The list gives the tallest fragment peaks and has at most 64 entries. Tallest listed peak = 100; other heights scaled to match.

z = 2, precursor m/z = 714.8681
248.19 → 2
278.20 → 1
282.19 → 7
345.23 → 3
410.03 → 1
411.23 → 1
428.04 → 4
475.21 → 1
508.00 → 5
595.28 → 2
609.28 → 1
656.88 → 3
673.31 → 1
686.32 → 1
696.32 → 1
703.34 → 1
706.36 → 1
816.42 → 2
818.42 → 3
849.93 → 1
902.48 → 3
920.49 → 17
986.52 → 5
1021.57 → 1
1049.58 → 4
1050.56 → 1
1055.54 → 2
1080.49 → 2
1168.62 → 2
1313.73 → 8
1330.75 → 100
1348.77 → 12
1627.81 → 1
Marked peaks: {"282.19": "y2", "345.23": "b3-H3PO4", "411.23": "y3", "703.34": "y5", "706.36": "parent-NH3++", "816.42": "y6", "986.52": "y8", "1049.58": "b9-H3PO4", "1050.56": "b9-H3PO4 iso1", "1055.54": "y9-H3PO4", "1168.62": "y10-H3PO4"}
Top hit: R[Label:13C(6)]IS[Phospho]GLIYEETR[Label:13C(6)]
Posterior probability: 0.90
Formula: C46[13C]12H98N17O22P | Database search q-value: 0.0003 | Protein: Histone H4 (H4C1, P62805) | Location: 46-56 | Species: Homo sapiens | Observed mass: 1427.722 Da | Order not shown by the fragments: R1-S3, G4-L5, Y7-E8, T10-R11

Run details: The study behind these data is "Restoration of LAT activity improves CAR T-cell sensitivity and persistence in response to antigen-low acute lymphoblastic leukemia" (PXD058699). Source organism: Homo sapiens. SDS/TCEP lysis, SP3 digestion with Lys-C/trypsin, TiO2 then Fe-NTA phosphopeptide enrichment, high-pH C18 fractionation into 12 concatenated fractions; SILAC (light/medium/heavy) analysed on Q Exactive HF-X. Proteins were proteolysed with trypsin. For these measurements the instrument was Q Exactive HF-X. The peak lists were processed by MaxQuant, which moves fragments of known charge to their 1+ m/z.